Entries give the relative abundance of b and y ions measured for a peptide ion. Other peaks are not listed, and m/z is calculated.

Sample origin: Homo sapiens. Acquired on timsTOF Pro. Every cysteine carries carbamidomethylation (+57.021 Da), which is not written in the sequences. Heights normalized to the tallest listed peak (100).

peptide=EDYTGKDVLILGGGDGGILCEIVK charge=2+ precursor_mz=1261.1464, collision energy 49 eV
509.188 44 b4
648.339 39 y5
809.331 50 b7
874.507 28 y7
908.400 68 b8
931.528 11 y8
988.550 61 y9
1021.484 53 b9
1134.568 54 b10
1217.620 56 y12
1247.652 100 b11

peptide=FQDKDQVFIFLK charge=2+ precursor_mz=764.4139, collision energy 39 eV
260.197 75 y2
276.134 72 b2
391.161 35 b3
407.265 71 y3
520.349 93 y4
634.283 89 b5
667.418 36 y5
762.342 60 b6
766.486 33 y6
861.410 29 b7
894.545 32 y7
1008.479 100 b8
1009.572 71 y8
1121.563 76 b9

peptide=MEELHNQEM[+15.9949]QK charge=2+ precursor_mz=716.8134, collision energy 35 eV
261.090 95 b2
275.171 34 y2
390.133 90 b3
422.207 35 y3
503.217 31 b4
551.249 24 y4
640.276 91 b5
679.308 28 y5
754.319 63 b6
793.351 100 y6
882.377 14 b7
930.410 27 y7
1011.420 13 b8
1043.494 20 y8
1158.455 38 b9
1172.536 24 y9
1286.514 23 b10

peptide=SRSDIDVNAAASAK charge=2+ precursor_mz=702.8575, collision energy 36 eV
218.150 33 y2
305.182 19 y3
376.219 46 y4
446.199 32 b4
447.256 14 y5
518.293 21 y6
559.283 58 b5
632.336 62 y7
674.310 100 b6
731.405 6 y8
773.379 21 b7
846.432 21 y9
887.422 42 b8
958.459 39 b9
959.516 26 y10
1029.496 38 b10
1100.533 19 b11
1161.575 7 y12
1187.565 6 b12
1258.602 28 b13

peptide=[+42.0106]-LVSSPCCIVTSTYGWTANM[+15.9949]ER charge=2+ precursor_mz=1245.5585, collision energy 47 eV
304.162 30 y2
451.197 61 y3
565.240 49 y4
636.277 62 y5
737.325 41 y6
959.432 26 b8
980.425 65 y8
1058.501 59 b9
1159.549 14 b10
1244.536 29 y10
1246.581 100 b11
1331.568 51 y11
1432.616 12 y12

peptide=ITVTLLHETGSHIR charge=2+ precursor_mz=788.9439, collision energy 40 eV
415.255 98 b4
425.262 43 y3
512.294 100 y4
528.339 25 b5
569.315 47 y5
641.423 50 b6
670.363 27 y6
778.482 55 b7
799.406 49 y7
936.465 73 y8
1049.549 11 y9
1162.633 28 y10
1263.680 28 y11
1362.749 27 y12

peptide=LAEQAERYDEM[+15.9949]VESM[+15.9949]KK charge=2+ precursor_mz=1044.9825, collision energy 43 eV
442.230 59 b4
509.275 45 y4
513.267 100 b5
638.318 89 y5
642.309 44 b6
798.410 41 b7
884.422 36 y7
1013.464 59 y8
1076.501 75 b9
1205.543 52 b10
1451.647 65 b12
1667.722 44 b14

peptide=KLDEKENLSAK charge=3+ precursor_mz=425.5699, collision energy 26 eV
305.182 93 y3
357.213 61 b3
372.200 84 b6^2
418.266 71 y4
486.256 39 b4
517.262 90 y9^2
532.309 80 y5
573.804 100 y10^2
614.351 39 b5
661.352 60 y6
789.446 70 y7
857.436 93 b7
918.489 51 y8
1033.516 59 y9

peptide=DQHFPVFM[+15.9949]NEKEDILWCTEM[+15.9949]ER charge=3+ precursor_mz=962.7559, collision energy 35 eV
381.152 86 b3
528.220 77 b4
580.240 24 y4
681.287 29 y5
817.351 29 b13^2
841.318 31 y6
871.410 54 b7
873.893 88 b14^2
930.435 100 b15^2
1018.445 24 b8
1023.475 69 b16^2
1027.397 47 y7
1131.497 57 y17^2
1140.481 31 y8
1180.024 98 y18^2
1356.574 11 b21^2

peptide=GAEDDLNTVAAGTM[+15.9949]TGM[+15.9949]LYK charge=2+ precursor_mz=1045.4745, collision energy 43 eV
423.260 61 y3
488.162 40 b5
601.246 13 b6
627.317 31 y5
816.337 11 b8
875.400 38 y7
915.405 27 b9
1033.469 43 y9
1104.506 100 y10
1175.543 24 y11
1602.787 10 y15

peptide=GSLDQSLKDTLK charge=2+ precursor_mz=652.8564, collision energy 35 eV
258.145 11 b3
260.197 29 y2
361.245 68 y3
373.172 62 b4
476.271 33 y4
501.230 29 b5
588.262 43 b6
604.366 100 y5
701.346 42 b7
717.451 33 y6
804.483 68 y7
829.441 5 b8
932.541 19 y8
944.468 25 b9
1045.516 11 b10
1047.568 32 y9
1158.600 33 b11
1160.652 18 y10

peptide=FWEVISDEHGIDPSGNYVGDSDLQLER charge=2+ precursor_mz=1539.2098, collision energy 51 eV
658.388 16 y5
860.447 17 y7
1032.496 28 y9
1313.616 49 b11
1428.643 100 b12

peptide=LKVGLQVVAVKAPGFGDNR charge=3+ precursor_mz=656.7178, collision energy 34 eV
242.186 8 b2
289.162 22 y2
341.255 20 b3
381.680 60 y7^2
398.276 14 b4
417.199 25 y8^2
461.210 12 y4
481.246 19 y9^2
511.360 19 b5
530.780 18 y10^2
566.299 17 y11^2
568.382 15 b11^2
603.900 24 b12^2
608.279 22 y5
615.833 14 y12^2
639.419 27 b6
665.300 35 y6
665.367 22 y13^2
680.937 25 b14^2
729.397 31 y14^2
738.487 18 b7
762.353 100 y7
785.939 12 y15^2
814.449 26 y16^2
833.390 56 y8
837.556 19 b8
840.496 17 b17^2
863.984 63 y17^2
908.593 16 b9
928.031 25 y18^2
961.485 19 y9
1007.661 19 b10
1060.553 7 y10
1131.591 15 y11
1206.793 15 b12
1230.659 16 y12

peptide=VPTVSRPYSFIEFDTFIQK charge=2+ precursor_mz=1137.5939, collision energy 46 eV
275.171 64 y2
388.255 56 y3
484.277 64 b5
535.324 67 y4
636.372 100 y5
751.398 29 y6
898.467 39 y7
900.494 71 b8
987.526 12 b9
1027.510 87 y8
1134.594 95 b10
1140.594 36 y9
1247.678 54 b11
1376.721 50 b12